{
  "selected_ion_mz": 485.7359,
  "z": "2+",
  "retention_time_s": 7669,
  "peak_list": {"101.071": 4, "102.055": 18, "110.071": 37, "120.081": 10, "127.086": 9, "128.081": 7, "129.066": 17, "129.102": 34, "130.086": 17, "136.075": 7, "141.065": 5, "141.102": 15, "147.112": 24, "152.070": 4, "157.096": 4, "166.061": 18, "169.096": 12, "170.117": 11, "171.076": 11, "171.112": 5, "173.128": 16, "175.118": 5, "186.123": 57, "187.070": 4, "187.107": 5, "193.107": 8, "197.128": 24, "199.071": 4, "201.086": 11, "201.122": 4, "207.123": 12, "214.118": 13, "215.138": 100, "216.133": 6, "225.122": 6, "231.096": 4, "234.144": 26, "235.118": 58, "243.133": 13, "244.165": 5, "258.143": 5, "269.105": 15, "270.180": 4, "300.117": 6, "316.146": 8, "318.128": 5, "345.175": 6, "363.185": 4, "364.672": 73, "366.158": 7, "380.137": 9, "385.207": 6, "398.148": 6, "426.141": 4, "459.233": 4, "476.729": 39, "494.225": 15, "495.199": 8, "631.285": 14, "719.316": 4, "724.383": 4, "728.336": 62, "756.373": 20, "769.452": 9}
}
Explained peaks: 147.11 (y1), 234.14 (y2), 363.19 (y3), 494.23 (y4), 631.29 (y5), 316.15 (y5++), 728.34 (y6), 364.67 (y6++), 243.13 (b2), 129.10 (y1-H2O), 130.09 (y1-NH3), 216.13 (y2-H2O), 345.18 (y3-H2O), 225.12 (b2-H2O), 459.23 (b4-H2O), 719.32 (b6-H2O), 102.06 (a1), 215.14 (a2), 476.73 (precursor-H2O++), 207.12 (internal PH-CO), 235.12 (internal PH), 269.11 (internal HM), 366.16 (internal PHM), 380.14 (internal HME-H2O), 398.15 (internal HME), 495.20 (internal PHME), 110.07 (Imm-H)
Likeliest peptide: EIPHMESK
Confidence: 99%
Mods: none
Chemical formula: C41H67N11O14S
Error: -1.8 ppm
Bonds covered: 6 of 7

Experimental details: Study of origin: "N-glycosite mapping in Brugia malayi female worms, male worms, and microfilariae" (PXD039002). The biological material was derived from Brugia malayi. The sample: material: whole worms; time: adult male; treatment: PNGase F deglycosylation in 18O water; extract: total tryptic peptides (no enrichment). The protease here was trypsin. Acquisition instrument: Q Exactive.